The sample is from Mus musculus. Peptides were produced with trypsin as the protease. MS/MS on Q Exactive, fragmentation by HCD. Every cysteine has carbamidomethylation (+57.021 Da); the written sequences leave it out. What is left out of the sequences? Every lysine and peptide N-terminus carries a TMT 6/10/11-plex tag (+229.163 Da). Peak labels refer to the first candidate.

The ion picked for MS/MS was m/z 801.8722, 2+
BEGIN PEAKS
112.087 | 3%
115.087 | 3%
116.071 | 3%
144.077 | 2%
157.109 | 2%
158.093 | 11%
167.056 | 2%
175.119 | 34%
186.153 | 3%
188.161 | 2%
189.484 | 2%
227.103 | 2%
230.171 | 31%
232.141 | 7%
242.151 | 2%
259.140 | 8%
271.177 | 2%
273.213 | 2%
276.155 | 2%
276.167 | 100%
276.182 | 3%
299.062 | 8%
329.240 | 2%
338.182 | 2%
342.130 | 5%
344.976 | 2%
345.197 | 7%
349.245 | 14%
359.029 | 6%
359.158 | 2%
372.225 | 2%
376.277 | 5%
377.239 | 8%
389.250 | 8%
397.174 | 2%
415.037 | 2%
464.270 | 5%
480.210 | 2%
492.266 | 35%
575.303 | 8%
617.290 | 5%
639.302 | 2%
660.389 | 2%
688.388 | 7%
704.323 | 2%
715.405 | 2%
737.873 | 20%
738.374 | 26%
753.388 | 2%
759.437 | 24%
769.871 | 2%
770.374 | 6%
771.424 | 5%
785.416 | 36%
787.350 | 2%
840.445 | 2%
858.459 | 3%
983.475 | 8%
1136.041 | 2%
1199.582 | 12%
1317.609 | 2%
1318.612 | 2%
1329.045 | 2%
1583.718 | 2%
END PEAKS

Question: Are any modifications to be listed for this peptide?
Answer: Yes, oxidation on M3 and oxidation on M5.

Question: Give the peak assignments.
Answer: 175.119 = y1 +R, 276.167 = y2 +T, 617.290 = y5 +PED, 704.323 = y6 +S, 377.239 = b1 +F, 492.266 = b2 +D, 639.302 = b3 +M(ox), 157.109 = y1-H2O, 158.093 = y1-NH3, 259.140 = y2-NH3, 575.303 = b3-CH4SO, 688.388 = b4-CH4SO, 349.245 = a1, 464.270 = a2, 769.871 = precursor-CH4SO 2+, 227.103 = int. PE, 342.130 = int. PED, 112.087 = imm R-NH3, 230.171 = tag ion

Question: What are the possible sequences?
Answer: FDM(ox)LM(ox)SPEDTR
Probability: 99%

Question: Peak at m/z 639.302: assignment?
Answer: m/z 639.302 represents b3, namely the first 3 residues (FDM), charge 1+.